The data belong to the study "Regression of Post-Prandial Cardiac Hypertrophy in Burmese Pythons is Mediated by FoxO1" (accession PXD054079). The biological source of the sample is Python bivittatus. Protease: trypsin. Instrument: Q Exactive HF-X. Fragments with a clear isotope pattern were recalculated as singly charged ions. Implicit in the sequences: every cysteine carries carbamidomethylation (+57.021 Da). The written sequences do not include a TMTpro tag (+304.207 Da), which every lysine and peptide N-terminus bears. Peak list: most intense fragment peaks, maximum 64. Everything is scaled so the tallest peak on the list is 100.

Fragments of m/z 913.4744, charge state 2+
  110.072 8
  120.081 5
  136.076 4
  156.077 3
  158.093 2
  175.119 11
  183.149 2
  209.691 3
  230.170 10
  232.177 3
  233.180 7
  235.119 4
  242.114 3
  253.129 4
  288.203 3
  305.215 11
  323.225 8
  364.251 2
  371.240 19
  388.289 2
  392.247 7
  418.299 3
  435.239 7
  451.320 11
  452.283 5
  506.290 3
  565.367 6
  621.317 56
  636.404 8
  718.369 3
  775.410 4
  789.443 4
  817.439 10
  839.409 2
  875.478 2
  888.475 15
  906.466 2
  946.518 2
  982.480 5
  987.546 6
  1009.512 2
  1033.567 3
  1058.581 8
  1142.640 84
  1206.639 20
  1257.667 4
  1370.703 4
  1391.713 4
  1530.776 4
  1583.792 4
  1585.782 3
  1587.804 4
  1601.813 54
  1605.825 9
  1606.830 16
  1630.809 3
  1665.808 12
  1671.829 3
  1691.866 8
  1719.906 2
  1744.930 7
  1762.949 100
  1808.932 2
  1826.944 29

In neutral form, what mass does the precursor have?
1824.934 Da, from (m/z − 1.00728) × 2.

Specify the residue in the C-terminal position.
Arginine [R].

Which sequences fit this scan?
SNDPVAVAFADM[+15.9949]LR
Estimated confidence: 99%

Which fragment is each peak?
{"imm F": 120.081, "y1-NH3": 158.093, "y1": 175.119, "y2": 288.203, "whole tag": 305.215, "a1": 364.251, "y3-CH4SO": 371.240, "b1": 392.247, "y3": 435.239, "b2": 506.290, "b3": 621.317, "b4": 718.369, "y7-CH4SO": 775.410, "a5": 789.443, "b5": 817.439, "y7": 839.409, "b6": 888.475, "b7": 987.546, "y9": 1009.512, "b8": 1058.581, "y13-CH4SO": 1370.703, "b11": 1391.713}

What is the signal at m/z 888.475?
m/z 888.475: b6, the first 6 residues (SNDPVA), charge 1+.

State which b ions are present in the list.
b1, b2, b3, b4, b5, b6, b7, b8 and b11.

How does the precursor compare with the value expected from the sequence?
m/z (calc) = 913.4755; error = -1.2 ppm.

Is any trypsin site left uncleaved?
No missed sites.